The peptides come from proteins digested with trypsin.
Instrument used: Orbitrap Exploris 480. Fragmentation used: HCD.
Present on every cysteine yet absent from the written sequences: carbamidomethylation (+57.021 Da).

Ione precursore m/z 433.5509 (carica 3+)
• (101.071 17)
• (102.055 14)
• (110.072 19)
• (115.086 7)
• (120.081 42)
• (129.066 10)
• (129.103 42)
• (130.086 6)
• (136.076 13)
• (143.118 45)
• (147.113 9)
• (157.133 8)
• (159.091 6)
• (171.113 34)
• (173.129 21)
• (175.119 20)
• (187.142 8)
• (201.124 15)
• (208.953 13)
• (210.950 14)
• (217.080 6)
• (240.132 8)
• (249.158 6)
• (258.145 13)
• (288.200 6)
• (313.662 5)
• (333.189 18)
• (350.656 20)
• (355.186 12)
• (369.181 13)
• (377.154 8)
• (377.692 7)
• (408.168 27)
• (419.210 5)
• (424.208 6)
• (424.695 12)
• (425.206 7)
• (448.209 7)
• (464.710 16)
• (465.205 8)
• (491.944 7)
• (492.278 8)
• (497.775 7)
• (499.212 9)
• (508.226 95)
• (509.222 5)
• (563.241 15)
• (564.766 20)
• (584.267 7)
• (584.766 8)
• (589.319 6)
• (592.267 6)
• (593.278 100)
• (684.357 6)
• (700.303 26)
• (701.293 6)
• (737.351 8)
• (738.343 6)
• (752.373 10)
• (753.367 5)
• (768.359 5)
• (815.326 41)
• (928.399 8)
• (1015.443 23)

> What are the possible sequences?
IGISIDHDDGTR
Reliability: 0.99

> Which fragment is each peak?
- 175.119: y1+
- 333.189: y3+
- 448.209: y4+
- 563.241: y5+
- 700.303: y6+
- 350.656: y6++
- 815.326: y7+
- 408.168: y7++
- 464.710: y8++
- 1015.443: y9+
- 508.226: y9++
- 564.766: y10++
- 593.278: y11++
- 171.113: b2+
- 584.267: y11-H2O++
- 584.766: y11-NH3++
- 143.118: a2+
- 173.129: int. IS-CO
- 201.124: int. IS
- 258.145: int. GIS
- 110.072: Imm-H

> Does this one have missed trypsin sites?
None.